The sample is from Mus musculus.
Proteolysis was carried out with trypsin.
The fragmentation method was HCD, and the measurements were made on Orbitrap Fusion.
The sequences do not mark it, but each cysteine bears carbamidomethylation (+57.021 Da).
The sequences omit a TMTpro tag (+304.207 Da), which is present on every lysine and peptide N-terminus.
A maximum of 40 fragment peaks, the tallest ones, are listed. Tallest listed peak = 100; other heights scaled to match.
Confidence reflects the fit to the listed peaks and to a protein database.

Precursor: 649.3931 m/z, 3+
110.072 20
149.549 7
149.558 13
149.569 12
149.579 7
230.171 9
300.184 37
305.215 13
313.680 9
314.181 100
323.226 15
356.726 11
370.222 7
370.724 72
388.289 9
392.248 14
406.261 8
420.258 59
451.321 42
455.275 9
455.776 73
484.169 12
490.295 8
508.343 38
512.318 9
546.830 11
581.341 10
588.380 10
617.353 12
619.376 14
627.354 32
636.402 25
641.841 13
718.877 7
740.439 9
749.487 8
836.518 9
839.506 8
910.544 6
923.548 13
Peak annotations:
451.321 y1
508.343 y2
636.402 y3
749.487 y4
836.518 y5
923.548 y6
490.295 b2
627.354 b3
314.181 b3(2+)
740.439 b4
370.724 b4(2+)
839.506 b5
420.258 b5(2+)
910.544 b6
455.776 b6(2+)
512.318 b7(2+)
619.376 y3-17
546.830 b8-18(2+)
110.072 H immonium
305.215 tag ion
Best candidate: QGHIVAISSIQGK - almost certain, 99%
Modified residues: only the fixed ones; Molecular formula: C74[13C]14H150N20[15N]4O24; Mass error: -1.6 ppm; Explained intensity: 71%; From protein: Dehydrogenase/reductase SDR family member 7B (Dhrs7b, Q99J47); Protein's organism: Mus musculus; Residues the ladder does not order: Q1-G2